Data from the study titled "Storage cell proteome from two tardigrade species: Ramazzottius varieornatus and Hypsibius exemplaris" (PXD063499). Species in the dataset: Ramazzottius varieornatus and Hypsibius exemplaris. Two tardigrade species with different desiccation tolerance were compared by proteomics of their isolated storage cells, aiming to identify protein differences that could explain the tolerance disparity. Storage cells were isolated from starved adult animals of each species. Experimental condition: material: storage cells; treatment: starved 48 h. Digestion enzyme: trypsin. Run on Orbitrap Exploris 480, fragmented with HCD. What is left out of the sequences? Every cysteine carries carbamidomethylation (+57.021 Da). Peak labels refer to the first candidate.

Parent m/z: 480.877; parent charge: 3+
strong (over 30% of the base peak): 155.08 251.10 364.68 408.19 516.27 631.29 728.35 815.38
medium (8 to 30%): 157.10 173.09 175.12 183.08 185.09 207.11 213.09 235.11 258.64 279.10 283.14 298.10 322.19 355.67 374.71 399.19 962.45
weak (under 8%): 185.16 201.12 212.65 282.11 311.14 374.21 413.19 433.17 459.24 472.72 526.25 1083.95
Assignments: 157.10 is int. SP-CO, 173.09 is a2, 175.12 is y1, 183.08 is b2-H2O, 185.09 is int. SP, 207.11 is int. FS-CO, 213.09 is int. PD, 235.11 is int. FS, 251.10 is int. DY-CO, 258.64 is y4²⁺, 279.10 is int. DY, 283.14 is int. YF-CO, 298.10 is b3-H2O, 311.14 is int. YF, 322.19 is y2, 355.67 is y6-H2O²⁺, 364.68 is y6²⁺, 399.19 is y7-H2O²⁺, 408.19 is y7²⁺, 459.24 is y3, 472.72 is y8-H2O²⁺, 516.27 is y4, 631.29 is y5, 728.35 is y6, 815.38 is y7, 962.45 is y8
Possible identities:
1. EADYFSPDGHFR - 99%
PTMs: none
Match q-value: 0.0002
Observed mass: 1439.609 Da
Order taken from the database: E1-Y4